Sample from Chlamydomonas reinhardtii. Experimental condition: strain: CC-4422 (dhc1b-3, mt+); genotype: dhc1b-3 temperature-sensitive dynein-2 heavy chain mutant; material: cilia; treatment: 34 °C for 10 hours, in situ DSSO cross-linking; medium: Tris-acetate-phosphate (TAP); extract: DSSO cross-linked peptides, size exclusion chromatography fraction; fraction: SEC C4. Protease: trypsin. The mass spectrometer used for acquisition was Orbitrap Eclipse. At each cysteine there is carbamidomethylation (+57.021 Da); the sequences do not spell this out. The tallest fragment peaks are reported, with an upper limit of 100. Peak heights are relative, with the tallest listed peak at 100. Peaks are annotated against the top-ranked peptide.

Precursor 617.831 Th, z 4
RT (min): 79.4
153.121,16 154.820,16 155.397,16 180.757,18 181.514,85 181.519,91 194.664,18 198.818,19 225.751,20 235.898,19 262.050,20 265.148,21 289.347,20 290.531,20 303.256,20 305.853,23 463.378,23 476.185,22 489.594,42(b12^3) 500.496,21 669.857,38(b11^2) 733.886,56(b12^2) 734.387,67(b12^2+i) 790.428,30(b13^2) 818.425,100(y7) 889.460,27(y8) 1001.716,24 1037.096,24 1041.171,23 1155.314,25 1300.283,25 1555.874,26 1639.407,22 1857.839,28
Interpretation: YYKSEVDRLLAQIASLQDDIK
Confidence in the match: 60%
Precursor neutral mass: 2467.295 Da